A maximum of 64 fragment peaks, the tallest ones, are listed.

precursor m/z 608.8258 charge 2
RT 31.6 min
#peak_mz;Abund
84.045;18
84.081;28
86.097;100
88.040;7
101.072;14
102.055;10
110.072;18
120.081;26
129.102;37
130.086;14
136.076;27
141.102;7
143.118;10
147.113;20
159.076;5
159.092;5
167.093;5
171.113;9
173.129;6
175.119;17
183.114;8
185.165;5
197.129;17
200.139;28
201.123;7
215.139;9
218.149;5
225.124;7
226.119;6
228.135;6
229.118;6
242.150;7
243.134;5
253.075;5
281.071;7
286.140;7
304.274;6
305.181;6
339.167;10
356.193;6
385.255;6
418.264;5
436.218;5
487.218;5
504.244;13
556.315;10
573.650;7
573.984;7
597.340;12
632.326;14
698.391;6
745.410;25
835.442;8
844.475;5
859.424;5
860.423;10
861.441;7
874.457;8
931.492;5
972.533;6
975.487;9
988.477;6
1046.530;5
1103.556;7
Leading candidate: LGDSVIDEAAVK, probability 95%
Calculated monoisotopic mass: 1215.6347 Da | Mass error: +1.9 ppm | Explained intensity: 44% | Bonds covered: 7 of 11 | Taxon: Toxoplasma gondii | Residues whose order the peaks leave open: D7-V11
Ion assignments: 84.045 immonium E-H2O; 84.081 immonium K-NH3; 86.097 immonium L/I; 88.040 immonium D; 102.055 immonium E; 129.102 y1-H2O+; 130.086 y1-NH3+; 143.118 a2+; 147.113 y1+; 171.113 b2+; 242.150 internal AAV; 286.140 b3+; 632.326 y6+; 745.410 y7+; 844.475 y8+; 1046.530 y10+; 1103.556 y11+

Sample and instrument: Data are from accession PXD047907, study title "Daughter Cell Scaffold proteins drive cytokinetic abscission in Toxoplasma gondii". This one is from Toxoplasma gondii GT1. Sample conditions: material: tachyzoites. Digested with trypsin. Mass spectrometer: Q Exactive.